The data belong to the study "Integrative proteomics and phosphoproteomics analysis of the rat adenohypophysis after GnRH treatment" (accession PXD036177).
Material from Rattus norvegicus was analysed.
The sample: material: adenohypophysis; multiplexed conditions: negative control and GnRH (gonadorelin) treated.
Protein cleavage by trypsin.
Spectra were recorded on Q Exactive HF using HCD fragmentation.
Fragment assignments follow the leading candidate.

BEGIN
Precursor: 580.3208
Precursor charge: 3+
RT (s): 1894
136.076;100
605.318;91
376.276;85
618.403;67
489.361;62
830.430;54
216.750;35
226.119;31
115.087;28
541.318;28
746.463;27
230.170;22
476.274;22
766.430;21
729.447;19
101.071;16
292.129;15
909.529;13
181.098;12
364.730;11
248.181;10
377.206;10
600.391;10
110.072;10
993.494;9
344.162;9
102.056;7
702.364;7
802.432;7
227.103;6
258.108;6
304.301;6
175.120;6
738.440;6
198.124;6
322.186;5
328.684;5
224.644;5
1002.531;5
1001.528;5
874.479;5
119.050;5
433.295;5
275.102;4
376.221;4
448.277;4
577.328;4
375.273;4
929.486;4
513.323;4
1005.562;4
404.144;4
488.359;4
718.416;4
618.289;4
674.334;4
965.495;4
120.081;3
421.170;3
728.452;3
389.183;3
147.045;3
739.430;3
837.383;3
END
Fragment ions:
y1 +K[TMT6plex]: 376.276
y2 +L: 489.361
y3 +E: 618.403
y4 +Q: 746.463
y5 +Y: 909.529
b1 +[TMT6plex]-M[Oxidation]: 377.206
b2 +V: 476.274
b3 +E: 605.318
b4 +P: 702.364
b5 +Q: 830.430
b6 +Y: 993.494
y3-H2O: 600.391
y4-H2O: 728.452
y4-H2O²⁺: 364.730
b3-CH4SO: 541.318
b5-CH4SO: 766.430
a2: 448.277
a3: 577.328
a5: 802.432
a6: 965.495
int(PQ-CO): 198.124
int(PQ): 226.119
int(EP): 227.103
int(QE): 258.108
int(QY): 292.129
int(PQY): 389.183
int(YQE): 421.170
immonium Q: 101.071
immonium E: 102.056
immonium Y: 136.076
cleaved tag: 230.170
Suggested sequence: [TMT6plex]-M[Oxidation]VEPQYQELK[TMT6plex]
Confidence: confident, 99%
Other candidates: none close
Modifications: a TMT 6/10/11-plex tag on the N-terminus, oxidation on M1 and a TMT 6/10/11-plex tag on K10
Precursor error: +1.6 ppm
Explained intensity: 76%
Cleavages seen: 9 of 9
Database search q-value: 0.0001
Protein match: Pirin (Pir, Q5M827)
Location: 126-135
Protein's organism: Rattus norvegicus
Order not shown by the fragments: none